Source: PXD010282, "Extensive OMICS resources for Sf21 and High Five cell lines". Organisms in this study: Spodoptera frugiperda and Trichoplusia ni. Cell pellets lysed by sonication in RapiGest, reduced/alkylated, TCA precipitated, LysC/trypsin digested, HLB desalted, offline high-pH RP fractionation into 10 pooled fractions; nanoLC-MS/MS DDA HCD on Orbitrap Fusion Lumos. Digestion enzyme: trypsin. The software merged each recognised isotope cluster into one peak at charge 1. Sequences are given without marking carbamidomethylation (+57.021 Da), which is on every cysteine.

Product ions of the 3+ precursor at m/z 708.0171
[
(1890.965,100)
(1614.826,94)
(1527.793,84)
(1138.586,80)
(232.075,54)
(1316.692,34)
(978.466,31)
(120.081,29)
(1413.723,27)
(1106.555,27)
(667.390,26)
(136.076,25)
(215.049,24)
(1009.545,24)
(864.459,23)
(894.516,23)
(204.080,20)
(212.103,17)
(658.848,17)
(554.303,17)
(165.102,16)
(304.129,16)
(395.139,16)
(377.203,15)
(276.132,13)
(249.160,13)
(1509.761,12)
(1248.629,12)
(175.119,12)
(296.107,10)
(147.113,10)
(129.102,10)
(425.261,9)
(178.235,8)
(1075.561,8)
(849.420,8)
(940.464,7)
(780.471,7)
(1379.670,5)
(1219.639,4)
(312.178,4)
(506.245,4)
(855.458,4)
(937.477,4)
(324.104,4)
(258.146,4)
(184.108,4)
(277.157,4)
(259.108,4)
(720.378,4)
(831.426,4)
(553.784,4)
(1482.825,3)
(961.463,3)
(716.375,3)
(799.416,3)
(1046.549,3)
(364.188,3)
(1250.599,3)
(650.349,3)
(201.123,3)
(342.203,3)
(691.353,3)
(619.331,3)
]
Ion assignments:
129.102 y1-18
136.076 Y immonium
147.113 y1
184.108 internal PN-28
201.123 internal LS
204.080 a2
212.103 internal PN
232.075 b2
249.160 internal YL-28
258.146 y2-18
277.157 internal YL
296.107 internal CY-28
324.104 internal CY
364.188 internal YLS
377.203 y3
395.139 b3
506.245 y4
553.784 y9^2
619.331 y5
658.848 y11^2
720.378 y6
849.420 y7
855.458 y15-18^2
864.459 y15^2
937.477 y16-17^2
978.466 y8
1106.555 y9
1219.639 y10
1316.692 y11
1413.723 y12-17
1527.793 y13
1614.826 y14
1890.965 y16
Assignment: ACYLSPNPLKEETLETEK 99%
Molecular formula: C92H148N22O33S | Monoisotopic mass: 2121.0300 Da | Cleavages seen: 14 of 17 | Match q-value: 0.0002 | Taxon: Trichoplusia ni | Observed mass: 2121.029 Da | Stretches of unproven order: A1-C2, P6-N7, T16-E17